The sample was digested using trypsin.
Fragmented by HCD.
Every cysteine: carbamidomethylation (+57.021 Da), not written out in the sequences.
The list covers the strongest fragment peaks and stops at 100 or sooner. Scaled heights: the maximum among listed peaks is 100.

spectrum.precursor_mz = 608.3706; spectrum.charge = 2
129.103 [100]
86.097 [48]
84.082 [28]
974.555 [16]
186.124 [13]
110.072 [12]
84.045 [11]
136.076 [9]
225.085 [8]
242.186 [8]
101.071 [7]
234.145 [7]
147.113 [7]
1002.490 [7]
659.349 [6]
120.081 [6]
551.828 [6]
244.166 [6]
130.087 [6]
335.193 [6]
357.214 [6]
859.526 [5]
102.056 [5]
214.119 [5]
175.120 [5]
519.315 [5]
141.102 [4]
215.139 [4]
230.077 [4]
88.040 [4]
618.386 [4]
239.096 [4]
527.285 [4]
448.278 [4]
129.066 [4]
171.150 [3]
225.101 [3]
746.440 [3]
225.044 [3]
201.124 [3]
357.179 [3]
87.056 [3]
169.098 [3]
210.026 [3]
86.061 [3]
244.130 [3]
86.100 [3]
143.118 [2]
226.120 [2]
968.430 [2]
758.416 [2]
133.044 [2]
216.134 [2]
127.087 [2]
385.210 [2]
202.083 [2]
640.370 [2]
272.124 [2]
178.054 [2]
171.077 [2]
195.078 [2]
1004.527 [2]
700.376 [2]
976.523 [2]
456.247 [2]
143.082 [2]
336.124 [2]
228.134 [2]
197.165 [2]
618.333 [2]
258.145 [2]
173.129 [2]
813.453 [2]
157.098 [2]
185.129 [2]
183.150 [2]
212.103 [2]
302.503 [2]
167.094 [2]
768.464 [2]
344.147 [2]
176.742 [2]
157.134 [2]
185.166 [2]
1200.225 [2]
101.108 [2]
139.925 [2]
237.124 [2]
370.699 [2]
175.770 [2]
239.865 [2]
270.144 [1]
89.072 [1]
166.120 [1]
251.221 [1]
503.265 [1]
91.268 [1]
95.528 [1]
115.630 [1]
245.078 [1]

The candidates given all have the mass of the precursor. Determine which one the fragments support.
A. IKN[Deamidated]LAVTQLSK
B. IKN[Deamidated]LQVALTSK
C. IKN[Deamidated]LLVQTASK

B.

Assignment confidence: 99%
Fragment ions:
- imm. Q-NH3, 84.05
- imm. K-NH3, 84.08
- imm. L/I, 86.10
- imm. Q, 101.07
- imm. K, 101.11
- y1-H2O, 129.10
- y1-NH3, 130.09
- y1, 147.11
- y2-H2O, 216.13
- y2, 234.15
- b2, 242.19
- y3, 335.19
- int. N[Deamidated]LQ, 357.18
- b3, 357.21
- y4, 448.28
- int. N[Deamidated]LQV, 456.25
- y5, 519.32
- y10^2+, 551.83
- y6, 618.39
- y7, 746.44
- b7, 768.46
- y8, 859.53
- y9, 974.56